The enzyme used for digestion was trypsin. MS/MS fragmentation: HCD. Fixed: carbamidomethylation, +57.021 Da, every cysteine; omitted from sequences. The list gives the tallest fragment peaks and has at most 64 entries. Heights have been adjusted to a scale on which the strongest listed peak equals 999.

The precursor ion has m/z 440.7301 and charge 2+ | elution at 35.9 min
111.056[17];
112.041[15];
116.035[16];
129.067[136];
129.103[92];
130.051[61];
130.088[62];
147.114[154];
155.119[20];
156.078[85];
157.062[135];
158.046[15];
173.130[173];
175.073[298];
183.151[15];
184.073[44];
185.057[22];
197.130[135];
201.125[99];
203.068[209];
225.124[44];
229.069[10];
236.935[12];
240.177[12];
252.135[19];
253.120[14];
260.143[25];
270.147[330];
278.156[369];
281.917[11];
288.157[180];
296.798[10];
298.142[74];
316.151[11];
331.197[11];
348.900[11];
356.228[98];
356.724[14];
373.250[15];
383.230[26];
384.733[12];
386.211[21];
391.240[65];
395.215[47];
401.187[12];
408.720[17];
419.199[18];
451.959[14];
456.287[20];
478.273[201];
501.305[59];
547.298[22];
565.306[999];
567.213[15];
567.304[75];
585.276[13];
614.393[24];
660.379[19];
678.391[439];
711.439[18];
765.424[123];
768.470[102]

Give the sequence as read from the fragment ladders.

Taking the precursor at m/z 440.7301 with its charge of 2+, we get a neutral mass of 879.446 Da.

The y-ion series, read from the C-terminus, with a start of 19.018 (water plus a proton):
y1 147.114: +128.096 = K
y2 278.156: +131.042 = M
y3 391.240: +113.084 = L/I
y4 478.273: +87.033 = S
y5 565.306: +87.033 = S
y6 678.391: +113.085 = L/I
y7 765.424: +87.033 = S
Spacing between the final y ion and MH+: 115.03 = tentatively D

Reading the b ions from the N-terminus, with a proton (1.007) as the start:
b2 203.068: +202.061 = tentatively A + M, or D + S, order unknown
b3 316.151: +113.083 = L/I

From these steps alone: <115.03>SLSSLMK. Read L as L or I.

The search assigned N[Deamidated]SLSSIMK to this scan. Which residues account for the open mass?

115.03 Da is N[Deamidated], whose residues add up to 115.027.
Its calculated mass is 879.437 Da, and the precursor gives 879.446.

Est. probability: 0.99
Peak identities: y5 = 565.306, y6 = 678.391, y2 = 278.156, a2 = 175.073, b2 = 203.068, y4 = 478.273, a3 = 288.157, internal SL-CO = 173.130, y1 = 147.114, y7 = 765.424, internal SL = 201.125, y1-H2O = 129.103, b3-H2O = 298.142, y3 = 391.240, y1-NH3 = 130.088, y2-H2O = 260.143, y5-H2O = 547.298, b2-H2O = 185.057, y6-H2O = 660.379, internal SSIM = 419.199, b3 = 316.151